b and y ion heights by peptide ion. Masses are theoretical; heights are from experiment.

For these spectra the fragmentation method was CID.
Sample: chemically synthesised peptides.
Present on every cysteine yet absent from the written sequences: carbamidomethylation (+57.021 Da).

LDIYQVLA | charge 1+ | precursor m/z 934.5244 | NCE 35
430.266,10 [y4]
505.266,10 [b4]
593.329,20 [y5]
633.324,90 [b5]
706.413,10 [y6]
732.393,840 [b6]
845.477,1000 [b7]

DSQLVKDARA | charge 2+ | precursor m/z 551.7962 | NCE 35
246.156,140 [y2]
317.193,1000 [y3]
331.125,100 [b3]
386.737,50 [y7++]
393.703,10 [b7++]
429.222,10 [b8++]
432.220,160 [y4]
444.209,170 [b4]
450.767,100 [y8++]
494.283,560 [y9++]
507.272,180 [b9++]
543.277,360 [b5]
560.315,220 [y5]
659.383,290 [y6]
671.372,70 [b6]
772.468,180 [y7]
786.399,900 [b7]
857.436,20 [b8]
900.526,10 [y8]

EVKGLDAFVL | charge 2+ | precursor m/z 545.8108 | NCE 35
229.118,20 [b2]
231.170,100 [y2]
357.213,30 [b3]
378.239,40 [y3]
414.235,20 [b4]
430.729,110 [b8++]
431.755,40 [y8++]
449.276,30 [y4]
480.263,1000 [b9++]
527.319,130 [b5]
564.303,30 [y5]
642.346,20 [b6]
713.383,40 [b7]
860.451,280 [b8]
862.503,40 [y8]
959.520,130 [b9]

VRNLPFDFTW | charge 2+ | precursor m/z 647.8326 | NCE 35
205.097,230 [y1]
256.177,20 [b2]
306.145,410 [y2]
364.216,50 [b6++]
370.220,50 [b3]
421.730,20 [b7++]
453.213,120 [y3]
483.304,920 [b4]
495.264,100 [b8++]
545.788,710 [b9++]
568.240,70 [y4]
580.357,60 [b5]
715.309,30 [y5]
727.425,250 [b6]
812.361,790 [y6]
842.452,370 [b7]
925.445,20 [y7]
989.520,670 [b8]
1039.488,40 [y8]
1090.568,1000 [b9]

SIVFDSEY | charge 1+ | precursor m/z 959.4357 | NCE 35
300.192,65 [b3]
398.156,43 [y3]
447.260,87 [b4]
513.183,43 [y4]
562.287,261 [b5]
649.319,228 [b6]
660.251,511 [y5]
759.320,391 [y6]
778.362,1000 [b7]

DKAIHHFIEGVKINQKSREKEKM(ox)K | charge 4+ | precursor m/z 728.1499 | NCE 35
227.132,36 [y5+++]
244.129,107 [b2]
276.147,36 [y4++]
294.148,71 [y2]
315.166,107 [b3]
322.180,36 [y7+++]
383.533,36 [b10+++]
422.243,107 [y3]
425.222,143 [b7++]
428.250,107 [b4]
459.254,36 [b12+++]
481.764,107 [b8++]
482.766,107 [y7++]
512.284,36 [y12+++]
526.282,36 [y8++]
534.963,36 [b14+++]
546.285,107 [b9++]
551.286,36 [y4]
554.982,71 [y13+++]
565.309,250 [b5]
574.796,107 [b10++]
588.005,107 [y14+++]
590.329,71 [y9++]
607.012,536 [y15+++]
620.348,179 [b16+++]
624.330,286 [b11++]
649.358,36 [b17+++]
650.026,143 [y16+++]
654.359,107 [y10++]
679.381,571 [y5]
687.721,322 [y17+++]
688.378,250 [b12++]
701.392,250 [b18+++]
702.368,428 [b6]
711.380,393 [y11++]
736.744,143 [y18+++]
744.920,107 [b13++]
767.922,322 [y12++]
782.430,643 [y19+++]
787.105,214 [b20+++]
801.941,500 [b14++]
808.423,107 [y6]
828.116,322 [y20+++]
830.119,250 [b21+++]
831.970,179 [y13++]
849.437,250 [b7]
865.970,714 [b15++]
872.817,607 [b22+++]
881.504,107 [y14++]
889.490,1000 [y22+++]
910.015,357 [y15++]
921.829,71 [b23+++]
930.018,71 [b16++]
932.188,36 [y23+++]
962.521,143 [b8]
964.524,107 [y7]
974.536,357 [y16++]
1031.078,286 [y17++]
1091.563,179 [b9]
1104.612,250 [y18++]
1173.142,179 [y19++]
1247.653,36 [b11]

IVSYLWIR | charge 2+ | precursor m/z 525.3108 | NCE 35
175.119,20 [y1]
213.160,200 [b2]
288.203,40 [y2]
300.192,30 [b3]
419.235,20 [y6++]
463.255,20 [b4]
474.282,130 [y3]
576.339,60 [b5]
587.366,90 [y4]
750.430,60 [y5]
762.419,30 [b6]
837.462,1000 [y6]
875.503,30 [b7]
936.530,20 [y7]

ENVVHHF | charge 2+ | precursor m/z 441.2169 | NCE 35
166.086,580 [y1]
244.093,360 [b2]
270.140,50 [y4++]
303.145,620 [y2]
319.674,100 [y5++]
343.161,340 [b3]
358.677,300 [b6++]
376.696,310 [y6++]
539.273,1000 [y4]
579.289,230 [b5]
638.341,570 [y5]
716.347,450 [b6]
752.384,50 [y6]

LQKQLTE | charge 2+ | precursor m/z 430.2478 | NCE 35
148.060,120 [y1]
242.150,360 [b2]
249.108,200 [y2]
356.721,110 [b6++]
362.192,20 [y3]
370.245,30 [b3]
373.706,110 [y6++]
490.251,50 [y4]
498.303,30 [b4]
611.388,160 [b5]
618.346,1000 [y5]
712.435,210 [b6]
746.404,120 [y6]

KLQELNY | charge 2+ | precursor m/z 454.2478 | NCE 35
182.081,480 [y1]
242.186,60 [b2]
250.147,10 [b4++]
296.124,390 [y2]
306.689,10 [b5++]
363.711,50 [b6++]
370.245,430 [b3]
409.208,110 [y3]
499.287,170 [b4]
538.251,350 [y4]
612.372,590 [b5]
666.309,60 [y5]
726.414,1000 [b6]

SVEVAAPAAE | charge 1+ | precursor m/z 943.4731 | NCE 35
387.187,840 [y4]
458.225,260 [y5]
486.256,30 [b5]
529.262,130 [y6]
557.293,250 [b6]
628.330,70 [y7]
654.346,40 [b7]
725.383,210 [b8]
757.373,90 [y8]
796.420,1000 [b9]

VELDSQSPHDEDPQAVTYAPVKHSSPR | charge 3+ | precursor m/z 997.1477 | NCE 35
446.236,40 [y4]
454.259,60 [y8++]
457.229,20 [b4]
489.778,50 [y9++]
497.235,30 [b9++]
544.261,20 [b5]
571.309,30 [y10++]
583.295,150 [y5]
621.833,60 [y11++]
671.367,40 [y12++]
672.320,40 [b6]
706.886,70 [y13++]
711.390,70 [y6]
759.352,70 [b7]
789.339,20 [b14++]
810.458,120 [y7]
819.442,1000 [y15++]
824.858,90 [b15++]
856.405,50 [b8]
874.392,40 [b16++]
876.955,120 [y16++]
907.511,640 [y8]
924.916,40 [b17++]
941.476,150 [y17++]
978.548,240 [y9]
1041.966,20 [b19++]
1067.519,90 [y19++]
1090.493,20 [b20++]
1108.491,90 [b10]
1116.046,980 [y20++]
1141.611,190 [y10]
1159.562,460 [y21++]
1204.074,20 [b22++]
1223.591,30 [y22++]
1237.533,50 [b11]
1242.659,260 [y11]
1267.107,130 [y23++]
1272.604,10 [b23++]
1316.120,30 [b24++]
1324.620,60 [y24++]
1341.727,80 [y12]
1352.560,470 [b12]
1381.162,50 [y25++]
1408.162,20 [b26++]
1412.765,40 [y13]
1577.671,20 [b14]
1637.876,160 [y15]
1648.708,30 [b15]
1747.777,50 [b16]
1881.945,10 [y17]

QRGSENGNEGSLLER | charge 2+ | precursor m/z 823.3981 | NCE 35
530.330,125 [y4]
544.770,62 [y10++]
558.263,125 [b5]
615.279,62 [b12++]
617.362,125 [y5]
674.383,375 [y6]
681.318,62 [y13++]
729.327,125 [b7]
736.342,125 [b14++]
759.369,1000 [y14++]
917.469,62 [y8]
972.413,250 [b9]
974.490,250 [y9]
1088.533,438 [y10]
1361.629,188 [y13]
1471.677,250 [b14]

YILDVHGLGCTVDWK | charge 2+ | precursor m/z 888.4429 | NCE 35
277.155,50 [b2]
333.192,500 [y2]
390.239,20 [b3]
448.219,100 [y3]
489.739,20 [y8++]
505.266,150 [b4]
518.250,10 [y9++]
547.287,30 [y4]
586.779,110 [y10++]
604.334,80 [b5]
615.303,30 [b11++]
636.314,190 [y11++]
648.335,80 [y5]
664.837,20 [b12++]
693.827,120 [y12++]
722.350,40 [b13++]
741.393,480 [b6]
750.369,560 [y13++]
798.414,160 [b7]
806.911,90 [y14++]
808.366,110 [y6]
815.390,100 [b14++]
865.387,540 [y7]
911.499,270 [b8]
968.520,70 [b9]
978.471,150 [y8]
1035.493,950 [y9]
1128.551,70 [b10]
1172.552,850 [y10]
1229.598,50 [b11]
1271.620,240 [y11]
1328.667,150 [b12]
1386.647,110 [y12]
1443.694,1000 [b13]
1499.731,60 [y13]
1629.773,80 [b14]